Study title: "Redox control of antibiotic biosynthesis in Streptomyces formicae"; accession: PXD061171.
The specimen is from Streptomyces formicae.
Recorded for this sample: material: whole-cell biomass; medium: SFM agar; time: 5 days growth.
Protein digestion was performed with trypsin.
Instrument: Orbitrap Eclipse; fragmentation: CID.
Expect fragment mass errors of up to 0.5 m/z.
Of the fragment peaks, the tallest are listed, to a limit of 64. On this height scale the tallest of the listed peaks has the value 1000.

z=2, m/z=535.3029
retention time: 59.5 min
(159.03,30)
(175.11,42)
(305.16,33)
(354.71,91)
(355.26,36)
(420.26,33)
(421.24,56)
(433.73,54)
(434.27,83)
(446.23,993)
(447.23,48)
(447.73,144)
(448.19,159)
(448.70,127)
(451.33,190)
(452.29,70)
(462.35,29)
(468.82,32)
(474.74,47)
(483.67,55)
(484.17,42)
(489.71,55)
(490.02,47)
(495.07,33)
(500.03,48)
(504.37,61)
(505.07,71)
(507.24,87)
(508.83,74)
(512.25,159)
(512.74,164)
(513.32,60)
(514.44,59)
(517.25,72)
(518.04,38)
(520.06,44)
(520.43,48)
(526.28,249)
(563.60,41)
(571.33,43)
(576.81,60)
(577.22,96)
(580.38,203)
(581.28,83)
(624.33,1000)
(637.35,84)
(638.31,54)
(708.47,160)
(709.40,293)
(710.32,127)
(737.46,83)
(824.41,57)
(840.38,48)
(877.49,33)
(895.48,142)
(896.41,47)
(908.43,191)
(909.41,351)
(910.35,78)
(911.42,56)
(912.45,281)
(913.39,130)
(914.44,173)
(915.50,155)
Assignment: [TMTpro]-FGDLSAR (confidence 0.99)
PTMs: a TMTpro tag on the N-terminus
Molecular formula: C41[13C]7H77N11[15N]2O14
Cleavages seen: 4 of 6
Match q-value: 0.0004
Protein match: UDP-glucose 4-epimerase (KY5_0512, A0A291Q1C5)
Taxon: Streptomyces formicae
Peak assignments: y1 = 175.11 | y4 = 446.23 | y4 13C = 447.23 | precursor-H2O^2 = 526.28 | b3 = 624.33 | a4 = 709.40 | b4 = 737.46 | b5 = 824.41 | b6-H2O = 877.49 | b6 = 895.48 | b6 13C = 896.41